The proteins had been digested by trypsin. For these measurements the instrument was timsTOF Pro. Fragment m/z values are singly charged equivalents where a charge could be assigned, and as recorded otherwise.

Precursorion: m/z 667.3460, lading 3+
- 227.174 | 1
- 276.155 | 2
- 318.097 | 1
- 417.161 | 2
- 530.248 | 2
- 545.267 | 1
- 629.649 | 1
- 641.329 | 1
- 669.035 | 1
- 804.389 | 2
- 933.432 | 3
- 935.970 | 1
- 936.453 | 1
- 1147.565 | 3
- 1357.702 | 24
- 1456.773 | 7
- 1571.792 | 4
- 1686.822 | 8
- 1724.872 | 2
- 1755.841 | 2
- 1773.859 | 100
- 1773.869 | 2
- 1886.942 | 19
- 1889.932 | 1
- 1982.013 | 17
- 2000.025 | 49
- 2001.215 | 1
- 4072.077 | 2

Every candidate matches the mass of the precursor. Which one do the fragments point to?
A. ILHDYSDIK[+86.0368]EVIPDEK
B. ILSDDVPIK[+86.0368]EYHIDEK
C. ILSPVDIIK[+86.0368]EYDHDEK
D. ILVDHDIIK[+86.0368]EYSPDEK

Chosen: B (ILSDDVPIK[+86.0368]EYHIDEK).

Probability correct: 0.90
Peak labels:
276.155  y2
641.329  y5
804.389  y6
933.432  y7
1147.565  y8
1357.702  y10
1456.773  y11
1571.792  y12
1686.822  y13
1773.859  y14
1886.942  y15
629.649  y15^3
227.174  b2
1724.872  b14
1755.841  y14-18
2000.025  p
417.161  internal SDDV